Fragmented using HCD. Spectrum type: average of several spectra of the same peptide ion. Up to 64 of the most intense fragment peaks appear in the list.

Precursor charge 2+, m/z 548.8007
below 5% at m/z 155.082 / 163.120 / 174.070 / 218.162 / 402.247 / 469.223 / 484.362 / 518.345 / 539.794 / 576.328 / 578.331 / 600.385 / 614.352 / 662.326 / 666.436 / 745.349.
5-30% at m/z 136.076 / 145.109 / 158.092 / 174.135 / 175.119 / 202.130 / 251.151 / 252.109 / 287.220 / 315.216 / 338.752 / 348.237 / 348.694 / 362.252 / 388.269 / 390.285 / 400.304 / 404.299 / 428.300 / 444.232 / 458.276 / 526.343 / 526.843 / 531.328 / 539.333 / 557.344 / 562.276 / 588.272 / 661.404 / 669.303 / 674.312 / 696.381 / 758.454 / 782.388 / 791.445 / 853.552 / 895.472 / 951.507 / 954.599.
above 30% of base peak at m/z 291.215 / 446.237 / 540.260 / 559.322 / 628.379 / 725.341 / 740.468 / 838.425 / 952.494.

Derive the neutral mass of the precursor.
M = (m/z − 1.00728) × 2 = 1095.587 Da.

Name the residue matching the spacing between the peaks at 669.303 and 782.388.
The gap equals 113.085 and corresponds to leucine or isoleucine (L/I), which has a residue mass of 113.084.

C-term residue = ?
The residue is arginine (R).

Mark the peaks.
y1 +R = 175.119, y3 +YM = 469.223, y4 +A = 540.260, y5 +E = 669.303, y6 +L = 782.388, y7 +L = 895.472, b1 +[iTRAQ4plex]-G = 202.130, b2 +L = 315.216, b3 +L = 428.300, b4 +E = 557.344, b5 +A = 628.379, b6 +Y = 791.445, y1-NH3 = 158.092, b4-H2O = 539.333, a1 = 174.135, a2 = 287.220, a3 = 400.304, a5 = 600.385, prec-H2O 2+ = 539.794, imm. Y = 136.076, cleaved tag = 145.109

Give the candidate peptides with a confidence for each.
* [iTRAQ4plex]-GLLEAYMR (high)

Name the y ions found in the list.
y1, y3, y4, y5, y6 and y7.

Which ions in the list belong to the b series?
b1, b2, b3, b4, b5 and b6.

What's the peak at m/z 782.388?
m/z 782.388 is due to y6, that is, the last 6 residues (LEAYMR), charge 1+.